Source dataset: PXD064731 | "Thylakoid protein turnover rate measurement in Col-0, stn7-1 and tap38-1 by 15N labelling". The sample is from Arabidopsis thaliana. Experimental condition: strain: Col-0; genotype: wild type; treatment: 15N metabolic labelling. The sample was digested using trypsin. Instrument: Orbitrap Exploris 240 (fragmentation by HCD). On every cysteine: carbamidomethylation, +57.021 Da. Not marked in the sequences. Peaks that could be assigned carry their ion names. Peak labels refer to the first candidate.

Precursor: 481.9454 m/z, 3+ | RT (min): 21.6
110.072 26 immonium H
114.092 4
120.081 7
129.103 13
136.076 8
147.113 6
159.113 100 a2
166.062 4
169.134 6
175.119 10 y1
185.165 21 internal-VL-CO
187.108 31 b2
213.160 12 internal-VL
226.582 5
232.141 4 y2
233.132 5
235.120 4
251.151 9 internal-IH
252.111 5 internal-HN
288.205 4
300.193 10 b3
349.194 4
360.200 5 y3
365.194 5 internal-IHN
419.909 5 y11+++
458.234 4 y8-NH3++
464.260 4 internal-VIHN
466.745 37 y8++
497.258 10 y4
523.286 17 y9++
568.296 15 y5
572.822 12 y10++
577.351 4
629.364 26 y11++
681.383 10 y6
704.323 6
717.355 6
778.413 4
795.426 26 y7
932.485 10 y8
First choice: SVLVIHNIAHQGR, confident
PTMs: none | Theoretical neutral mass: 1442.8106 Da | Mass error: +2.6 ppm | Intensity explained: 82% | Measured neutral mass: 1442.814 Da | Stretches of unproven order: S1-V2